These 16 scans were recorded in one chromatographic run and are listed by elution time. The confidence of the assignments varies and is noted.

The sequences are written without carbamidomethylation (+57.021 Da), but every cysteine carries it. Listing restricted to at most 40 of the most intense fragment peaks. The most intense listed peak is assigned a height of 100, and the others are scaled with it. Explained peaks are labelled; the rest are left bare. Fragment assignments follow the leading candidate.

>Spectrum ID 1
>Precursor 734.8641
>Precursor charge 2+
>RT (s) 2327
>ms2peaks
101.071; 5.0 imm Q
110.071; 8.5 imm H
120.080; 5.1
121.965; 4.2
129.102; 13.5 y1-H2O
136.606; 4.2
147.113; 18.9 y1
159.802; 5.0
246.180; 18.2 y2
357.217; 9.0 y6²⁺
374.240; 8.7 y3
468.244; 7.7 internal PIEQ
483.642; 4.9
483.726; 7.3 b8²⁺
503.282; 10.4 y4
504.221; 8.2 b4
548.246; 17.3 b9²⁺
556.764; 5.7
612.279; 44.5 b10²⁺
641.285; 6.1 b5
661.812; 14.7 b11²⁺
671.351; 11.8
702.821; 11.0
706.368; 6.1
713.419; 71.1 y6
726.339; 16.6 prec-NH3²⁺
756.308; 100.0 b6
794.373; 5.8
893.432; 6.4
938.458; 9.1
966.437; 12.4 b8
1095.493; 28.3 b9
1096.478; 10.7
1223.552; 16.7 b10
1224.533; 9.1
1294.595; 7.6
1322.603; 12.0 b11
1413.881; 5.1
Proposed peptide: MRSEHDPIEQVK
ID confidence: very strong, 99%

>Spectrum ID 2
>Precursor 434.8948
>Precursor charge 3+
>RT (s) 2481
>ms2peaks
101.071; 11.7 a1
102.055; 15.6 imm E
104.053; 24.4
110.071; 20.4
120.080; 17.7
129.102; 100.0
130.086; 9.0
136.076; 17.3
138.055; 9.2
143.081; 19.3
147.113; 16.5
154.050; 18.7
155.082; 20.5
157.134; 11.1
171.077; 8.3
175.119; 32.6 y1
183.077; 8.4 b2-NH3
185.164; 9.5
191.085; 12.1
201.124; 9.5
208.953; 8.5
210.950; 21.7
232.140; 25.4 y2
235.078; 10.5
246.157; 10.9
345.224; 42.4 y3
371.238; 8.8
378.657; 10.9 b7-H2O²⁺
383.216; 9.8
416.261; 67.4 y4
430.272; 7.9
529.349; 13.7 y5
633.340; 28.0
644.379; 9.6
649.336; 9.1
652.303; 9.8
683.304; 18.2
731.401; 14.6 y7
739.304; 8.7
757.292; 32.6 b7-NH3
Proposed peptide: QAEDKSDIAIGR
ID confidence: very strong, 99%

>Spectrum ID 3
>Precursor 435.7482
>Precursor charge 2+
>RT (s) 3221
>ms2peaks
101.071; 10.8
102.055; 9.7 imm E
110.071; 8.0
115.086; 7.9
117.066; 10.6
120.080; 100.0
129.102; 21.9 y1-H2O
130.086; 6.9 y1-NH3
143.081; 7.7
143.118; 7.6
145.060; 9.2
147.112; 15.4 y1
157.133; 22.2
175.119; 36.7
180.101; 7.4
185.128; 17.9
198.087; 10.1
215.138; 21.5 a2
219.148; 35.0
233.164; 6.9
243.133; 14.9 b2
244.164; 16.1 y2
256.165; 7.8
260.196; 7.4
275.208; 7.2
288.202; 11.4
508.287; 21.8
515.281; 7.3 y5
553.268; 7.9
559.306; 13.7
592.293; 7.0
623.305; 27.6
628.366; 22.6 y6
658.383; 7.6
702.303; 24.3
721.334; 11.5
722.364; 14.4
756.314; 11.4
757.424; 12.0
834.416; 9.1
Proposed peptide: LEIEAAPK
ID confidence: moderate, 75%
Competing matches: IELSPSPK, very weak, 20%
Another sequence also explains some of the peaks.

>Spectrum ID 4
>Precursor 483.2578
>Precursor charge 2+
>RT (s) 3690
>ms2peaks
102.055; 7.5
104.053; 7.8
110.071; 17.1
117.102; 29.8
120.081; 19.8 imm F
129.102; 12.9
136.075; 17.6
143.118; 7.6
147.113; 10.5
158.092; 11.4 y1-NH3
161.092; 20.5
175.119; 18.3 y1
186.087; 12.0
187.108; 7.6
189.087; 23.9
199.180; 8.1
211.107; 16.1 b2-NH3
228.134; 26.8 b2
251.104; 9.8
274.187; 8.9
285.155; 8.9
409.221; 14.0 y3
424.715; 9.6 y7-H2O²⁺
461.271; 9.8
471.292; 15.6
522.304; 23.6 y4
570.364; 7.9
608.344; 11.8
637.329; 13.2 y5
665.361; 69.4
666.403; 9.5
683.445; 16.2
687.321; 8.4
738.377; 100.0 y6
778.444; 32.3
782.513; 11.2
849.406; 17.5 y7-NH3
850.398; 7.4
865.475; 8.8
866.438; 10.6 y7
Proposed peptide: VQTDLSFR
ID confidence: very strong, 99%
Apparently also in the isolation window: TSIGFGASVK (2+), giving 147.113 y1, 189.087 b2, 461.271 y5, 608.344 y6, 665.361 y7, 778.444 y8, 865.475 y9

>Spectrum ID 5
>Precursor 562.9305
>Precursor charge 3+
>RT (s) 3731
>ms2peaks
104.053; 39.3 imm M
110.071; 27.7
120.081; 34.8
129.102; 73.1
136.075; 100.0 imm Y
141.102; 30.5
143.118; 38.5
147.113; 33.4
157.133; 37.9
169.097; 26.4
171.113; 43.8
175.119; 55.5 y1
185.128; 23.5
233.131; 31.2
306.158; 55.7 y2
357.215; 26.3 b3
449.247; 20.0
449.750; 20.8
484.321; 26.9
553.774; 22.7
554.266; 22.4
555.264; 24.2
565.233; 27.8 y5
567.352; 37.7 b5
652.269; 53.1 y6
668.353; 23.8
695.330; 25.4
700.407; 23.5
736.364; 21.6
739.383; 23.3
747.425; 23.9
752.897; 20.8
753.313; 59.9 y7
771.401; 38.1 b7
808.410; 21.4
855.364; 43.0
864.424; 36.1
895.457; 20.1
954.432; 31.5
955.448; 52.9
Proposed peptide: KIDPIM(ox)GYTSSGDMR
ID confidence: very strong, 99%

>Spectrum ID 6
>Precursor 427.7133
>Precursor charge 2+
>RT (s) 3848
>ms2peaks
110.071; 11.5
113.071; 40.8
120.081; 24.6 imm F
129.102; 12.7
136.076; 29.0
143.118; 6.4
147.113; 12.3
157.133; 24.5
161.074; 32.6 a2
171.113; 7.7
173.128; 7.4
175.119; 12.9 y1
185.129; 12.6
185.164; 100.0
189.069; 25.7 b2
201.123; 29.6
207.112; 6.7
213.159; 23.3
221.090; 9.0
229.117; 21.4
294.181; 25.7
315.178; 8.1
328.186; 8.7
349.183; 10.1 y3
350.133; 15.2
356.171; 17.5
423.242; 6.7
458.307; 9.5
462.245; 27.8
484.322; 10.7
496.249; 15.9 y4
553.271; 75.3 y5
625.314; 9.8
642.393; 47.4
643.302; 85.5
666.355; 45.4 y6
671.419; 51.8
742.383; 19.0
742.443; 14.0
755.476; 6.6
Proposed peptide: GMLGFSSR
ID confidence: very strong, 99%

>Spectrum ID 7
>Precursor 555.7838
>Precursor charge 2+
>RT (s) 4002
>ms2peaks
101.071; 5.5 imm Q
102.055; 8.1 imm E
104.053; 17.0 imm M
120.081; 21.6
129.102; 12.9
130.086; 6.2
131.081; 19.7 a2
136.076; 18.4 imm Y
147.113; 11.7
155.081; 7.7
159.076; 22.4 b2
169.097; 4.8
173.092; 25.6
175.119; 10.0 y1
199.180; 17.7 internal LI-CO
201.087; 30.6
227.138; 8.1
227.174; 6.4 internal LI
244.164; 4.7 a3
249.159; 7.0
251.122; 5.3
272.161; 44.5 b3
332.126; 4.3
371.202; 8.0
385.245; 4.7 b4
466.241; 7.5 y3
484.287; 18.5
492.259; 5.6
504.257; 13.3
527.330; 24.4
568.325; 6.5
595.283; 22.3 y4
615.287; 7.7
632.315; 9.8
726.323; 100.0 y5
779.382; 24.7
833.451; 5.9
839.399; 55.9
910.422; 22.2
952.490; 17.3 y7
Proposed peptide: SALIMEQYR
ID confidence: very strong, 99%
Apparently also in the isolation window: AEMFQGNWK (2+), giving 147.113 y1, 201.087 b2, 332.126 b3, 504.257 y4, 632.315 y5, 779.382 y6, 910.422 y7

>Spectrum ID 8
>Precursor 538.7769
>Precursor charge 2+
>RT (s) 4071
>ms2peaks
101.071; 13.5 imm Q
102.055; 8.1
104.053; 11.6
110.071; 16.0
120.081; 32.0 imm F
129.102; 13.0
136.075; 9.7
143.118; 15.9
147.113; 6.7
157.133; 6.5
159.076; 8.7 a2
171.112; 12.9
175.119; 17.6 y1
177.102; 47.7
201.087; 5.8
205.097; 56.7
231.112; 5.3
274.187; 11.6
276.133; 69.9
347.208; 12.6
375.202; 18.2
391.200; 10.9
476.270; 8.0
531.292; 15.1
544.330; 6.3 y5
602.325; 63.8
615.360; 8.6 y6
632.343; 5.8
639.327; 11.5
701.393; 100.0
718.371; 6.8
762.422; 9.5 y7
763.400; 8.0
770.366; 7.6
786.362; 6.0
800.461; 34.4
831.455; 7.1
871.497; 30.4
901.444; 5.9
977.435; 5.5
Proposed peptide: DAQFALAANR
ID confidence: strong, 90%
Apparently also in the isolation window: GFAVVAQEVR (2+), giving 205.097 b2, 274.187 y2, 276.133 b3, 375.202 b4, 531.292 y4, 602.325 y5, 701.393 y6, 800.461 y7, 871.497 y8

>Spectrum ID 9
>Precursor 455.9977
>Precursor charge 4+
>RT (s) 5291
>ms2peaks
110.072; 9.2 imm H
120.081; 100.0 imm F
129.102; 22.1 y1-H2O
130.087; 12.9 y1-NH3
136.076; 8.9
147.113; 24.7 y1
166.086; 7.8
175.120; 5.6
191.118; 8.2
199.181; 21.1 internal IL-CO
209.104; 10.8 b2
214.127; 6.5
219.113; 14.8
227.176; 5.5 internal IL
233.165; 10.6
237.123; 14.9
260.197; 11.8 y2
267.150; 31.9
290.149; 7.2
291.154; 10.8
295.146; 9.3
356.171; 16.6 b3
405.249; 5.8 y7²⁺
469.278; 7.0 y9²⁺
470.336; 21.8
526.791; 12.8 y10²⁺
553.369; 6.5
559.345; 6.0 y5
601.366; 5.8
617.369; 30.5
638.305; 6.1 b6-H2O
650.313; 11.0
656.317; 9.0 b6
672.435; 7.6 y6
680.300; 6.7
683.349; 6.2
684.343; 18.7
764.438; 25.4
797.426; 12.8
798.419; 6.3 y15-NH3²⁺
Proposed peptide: AHFVSNIDGAHIADILK
ID confidence: very strong, 99%

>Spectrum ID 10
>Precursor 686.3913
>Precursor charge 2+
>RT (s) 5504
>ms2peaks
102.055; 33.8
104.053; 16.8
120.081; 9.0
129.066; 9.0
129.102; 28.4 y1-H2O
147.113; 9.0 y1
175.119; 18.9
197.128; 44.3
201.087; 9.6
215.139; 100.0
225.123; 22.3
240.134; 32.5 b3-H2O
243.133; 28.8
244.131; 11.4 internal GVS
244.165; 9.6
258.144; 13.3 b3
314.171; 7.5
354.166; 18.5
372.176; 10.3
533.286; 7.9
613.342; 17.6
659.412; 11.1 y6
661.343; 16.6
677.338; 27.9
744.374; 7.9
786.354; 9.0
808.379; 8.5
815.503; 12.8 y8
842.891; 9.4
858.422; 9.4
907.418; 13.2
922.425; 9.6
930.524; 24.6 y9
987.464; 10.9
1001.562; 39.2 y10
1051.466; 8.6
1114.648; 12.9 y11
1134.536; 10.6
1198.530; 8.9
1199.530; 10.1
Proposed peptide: GTVIADGVSQALLK
ID confidence: strong, 90%
Apparently also in the isolation window: EIELEDKFENMGAQM(ox)VR (3+), giving 175.119 y1, 243.133 b2, 372.176 b3, 677.338 y6, 808.379 y7, 922.425 y8, 1051.466 y9, 1198.530 y10

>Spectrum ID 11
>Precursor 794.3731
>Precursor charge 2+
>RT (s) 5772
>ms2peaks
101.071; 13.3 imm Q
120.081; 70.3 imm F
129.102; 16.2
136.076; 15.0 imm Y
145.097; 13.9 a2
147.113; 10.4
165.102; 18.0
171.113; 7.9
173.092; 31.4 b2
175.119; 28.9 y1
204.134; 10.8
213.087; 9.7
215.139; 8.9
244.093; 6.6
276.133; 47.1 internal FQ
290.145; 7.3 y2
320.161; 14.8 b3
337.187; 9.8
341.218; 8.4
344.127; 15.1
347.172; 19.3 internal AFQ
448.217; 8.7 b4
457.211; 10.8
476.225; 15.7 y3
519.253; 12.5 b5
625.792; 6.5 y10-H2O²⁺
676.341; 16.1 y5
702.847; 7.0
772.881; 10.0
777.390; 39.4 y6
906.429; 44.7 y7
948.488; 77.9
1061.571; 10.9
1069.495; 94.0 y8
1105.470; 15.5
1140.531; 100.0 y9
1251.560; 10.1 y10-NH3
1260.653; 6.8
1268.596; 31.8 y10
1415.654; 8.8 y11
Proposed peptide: TAFQAYETSIWDR
ID confidence: very strong, 99%

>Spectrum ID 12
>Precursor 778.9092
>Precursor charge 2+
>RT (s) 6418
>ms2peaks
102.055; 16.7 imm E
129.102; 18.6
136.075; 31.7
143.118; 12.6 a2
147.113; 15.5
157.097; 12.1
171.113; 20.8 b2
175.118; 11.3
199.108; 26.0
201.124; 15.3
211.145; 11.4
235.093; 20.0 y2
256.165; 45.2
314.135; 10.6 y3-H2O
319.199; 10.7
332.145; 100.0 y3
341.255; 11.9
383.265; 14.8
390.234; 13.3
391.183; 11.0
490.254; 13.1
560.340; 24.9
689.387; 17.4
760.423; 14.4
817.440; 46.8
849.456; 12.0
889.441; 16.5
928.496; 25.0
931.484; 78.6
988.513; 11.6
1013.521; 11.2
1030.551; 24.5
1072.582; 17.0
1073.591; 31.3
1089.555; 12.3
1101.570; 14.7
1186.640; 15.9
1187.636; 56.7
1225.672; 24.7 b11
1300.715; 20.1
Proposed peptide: AVVEKLDDLLEPTD
ID confidence: weak, 60%
Competing matches: something unlisted, weak, 40%
Apparently also in the isolation window: VTLTNAGYSVTEAVNGAEGLATAK (3+), giving 147.113 y1, 201.124 b2, 319.199 y3, 390.234 y4, 560.340 y6, 689.387 y7, 760.423 y8, 817.440 y9, 931.484 y10, 1030.551 y11

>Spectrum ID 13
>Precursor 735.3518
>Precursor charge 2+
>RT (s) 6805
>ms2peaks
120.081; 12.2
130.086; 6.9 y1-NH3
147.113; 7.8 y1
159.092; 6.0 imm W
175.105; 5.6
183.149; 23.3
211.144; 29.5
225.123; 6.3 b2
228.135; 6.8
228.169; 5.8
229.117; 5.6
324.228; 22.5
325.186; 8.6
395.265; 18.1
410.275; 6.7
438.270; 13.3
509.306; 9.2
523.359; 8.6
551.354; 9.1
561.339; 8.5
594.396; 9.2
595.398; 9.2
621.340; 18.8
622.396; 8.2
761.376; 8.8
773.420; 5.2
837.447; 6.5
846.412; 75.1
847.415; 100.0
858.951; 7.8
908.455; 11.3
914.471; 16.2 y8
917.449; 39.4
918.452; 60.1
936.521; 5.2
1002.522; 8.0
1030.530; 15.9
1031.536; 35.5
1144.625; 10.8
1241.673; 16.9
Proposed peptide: (pyro)-QLESDPWDGIQAK
ID confidence: moderate, 65%
Competing matches: IDFWFGNSGDIAK, very weak, 5%; something unlisted, very weak, 30%
Another sequence also explains some of the peaks.
Apparently also in the isolation window: GGLPLLAPMSEVAGR (2+), giving 228.135 b3, 325.186 b4, 438.270 b5, 551.354 b6, 622.396 b7, 846.412 y8, 917.449 y9, 1030.530 y10

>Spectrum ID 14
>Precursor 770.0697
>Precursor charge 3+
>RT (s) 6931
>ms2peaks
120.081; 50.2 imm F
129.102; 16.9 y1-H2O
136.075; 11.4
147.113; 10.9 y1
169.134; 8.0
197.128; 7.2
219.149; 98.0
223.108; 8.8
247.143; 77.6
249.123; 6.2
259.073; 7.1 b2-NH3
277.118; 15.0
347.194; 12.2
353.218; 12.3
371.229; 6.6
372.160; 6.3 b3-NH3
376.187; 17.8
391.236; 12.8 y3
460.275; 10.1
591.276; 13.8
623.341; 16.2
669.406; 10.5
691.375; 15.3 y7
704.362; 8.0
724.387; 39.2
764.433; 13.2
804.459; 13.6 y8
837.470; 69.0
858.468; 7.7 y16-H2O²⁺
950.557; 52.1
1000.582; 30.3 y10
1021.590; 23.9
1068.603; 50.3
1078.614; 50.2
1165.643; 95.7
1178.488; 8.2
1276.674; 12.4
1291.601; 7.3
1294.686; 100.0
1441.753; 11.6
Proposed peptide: QM(ox)LADTEFKDLPVLSAAAPFK
ID confidence: strong, 90%
Apparently also in the isolation window: VFESGAILTYLAEK (2+), giving 247.143 b2, 347.194 y3, 376.187 b3, 460.275 y4, 591.276 b6, 623.341 y5, 704.362 b7, 724.387 y6, 837.470 y7, 950.557 y8, 1021.590 y9, 1078.614 y10, 1165.643 y11, 1294.686 y12, 1441.753 y13

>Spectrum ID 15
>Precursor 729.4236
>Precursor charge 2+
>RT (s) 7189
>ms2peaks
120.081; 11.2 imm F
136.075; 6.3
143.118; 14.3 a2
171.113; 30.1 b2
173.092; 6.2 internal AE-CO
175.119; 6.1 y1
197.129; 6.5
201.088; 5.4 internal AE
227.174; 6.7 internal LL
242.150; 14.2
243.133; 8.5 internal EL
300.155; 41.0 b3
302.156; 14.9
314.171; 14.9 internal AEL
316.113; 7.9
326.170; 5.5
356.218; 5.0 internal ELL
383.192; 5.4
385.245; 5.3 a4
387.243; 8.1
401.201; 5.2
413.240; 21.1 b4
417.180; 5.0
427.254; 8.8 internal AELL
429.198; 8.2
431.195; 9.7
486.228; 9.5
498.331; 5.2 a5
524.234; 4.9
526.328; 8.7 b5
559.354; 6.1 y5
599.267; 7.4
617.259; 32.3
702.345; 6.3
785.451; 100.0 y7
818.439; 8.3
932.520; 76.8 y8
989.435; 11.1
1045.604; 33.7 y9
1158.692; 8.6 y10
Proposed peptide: VAELLFPELGITR
ID confidence: very strong, 99%

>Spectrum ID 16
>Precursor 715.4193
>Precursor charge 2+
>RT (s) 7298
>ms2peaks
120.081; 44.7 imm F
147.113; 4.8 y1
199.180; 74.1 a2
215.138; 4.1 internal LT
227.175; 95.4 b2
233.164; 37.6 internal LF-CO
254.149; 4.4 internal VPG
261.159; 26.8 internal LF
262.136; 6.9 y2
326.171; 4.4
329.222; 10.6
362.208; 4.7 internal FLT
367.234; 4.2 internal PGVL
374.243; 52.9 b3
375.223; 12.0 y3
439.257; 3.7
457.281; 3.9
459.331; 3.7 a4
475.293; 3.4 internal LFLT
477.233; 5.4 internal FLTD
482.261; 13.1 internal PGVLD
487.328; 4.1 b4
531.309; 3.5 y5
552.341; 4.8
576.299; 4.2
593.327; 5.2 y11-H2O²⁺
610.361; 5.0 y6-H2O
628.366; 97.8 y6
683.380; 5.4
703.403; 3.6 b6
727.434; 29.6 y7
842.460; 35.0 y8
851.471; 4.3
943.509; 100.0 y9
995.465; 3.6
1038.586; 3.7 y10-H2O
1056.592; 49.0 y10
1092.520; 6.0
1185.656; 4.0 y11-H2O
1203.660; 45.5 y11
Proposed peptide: LLFLTDVPGVLDK
ID confidence: very strong, 99%
Apparently also in the isolation window: PIDILMPALSPTMEEGTLSK (3+), giving 326.171 b3, 439.257 b4, 552.341 b5, 683.380 b6, 851.471 b8, 995.465 y9, 1092.520 y10

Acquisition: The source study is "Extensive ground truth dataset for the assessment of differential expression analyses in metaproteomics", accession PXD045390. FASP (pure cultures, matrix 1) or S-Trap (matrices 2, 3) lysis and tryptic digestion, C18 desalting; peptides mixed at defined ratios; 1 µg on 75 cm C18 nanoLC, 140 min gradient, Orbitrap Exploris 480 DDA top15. The proteins had been digested by trypsin. The mass spectrometer used was Orbitrap Exploris 480, with HCD as the fragmentation method.